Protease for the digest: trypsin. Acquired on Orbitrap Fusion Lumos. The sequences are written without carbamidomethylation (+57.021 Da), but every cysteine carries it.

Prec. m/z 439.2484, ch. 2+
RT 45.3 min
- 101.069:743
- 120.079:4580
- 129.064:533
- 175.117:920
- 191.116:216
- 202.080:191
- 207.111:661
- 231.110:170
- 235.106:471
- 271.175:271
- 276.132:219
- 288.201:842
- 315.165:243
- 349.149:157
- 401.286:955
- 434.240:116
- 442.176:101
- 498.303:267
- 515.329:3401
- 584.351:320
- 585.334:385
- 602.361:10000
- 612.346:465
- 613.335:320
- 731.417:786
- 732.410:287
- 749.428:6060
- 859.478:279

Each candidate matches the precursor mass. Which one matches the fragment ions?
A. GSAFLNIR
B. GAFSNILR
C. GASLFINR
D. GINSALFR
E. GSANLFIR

The peptide is GAFSNILR (B). Series b and y, matched ions: 3 for A, 8 for B, 3 for C, 1 for D and 2 for E.

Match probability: 99%
Peak assignments: a2 at 101.069; Imm-F at 120.079; b2 at 129.064; y1 at 175.117; internal SN at 202.080; internal FS-CO at 207.111; internal FS at 235.106; y2-NH3 at 271.175; b3 at 276.132; y2 at 288.201; internal SNI at 315.165; internal FSN at 349.149; y3 at 401.286; y4-NH3 at 498.303; y4 at 515.329; y5-H2O at 584.351; y5-NH3 at 585.334; y5 at 602.361; y6-H2O at 731.417; y6-NH3 at 732.410; y6 at 749.428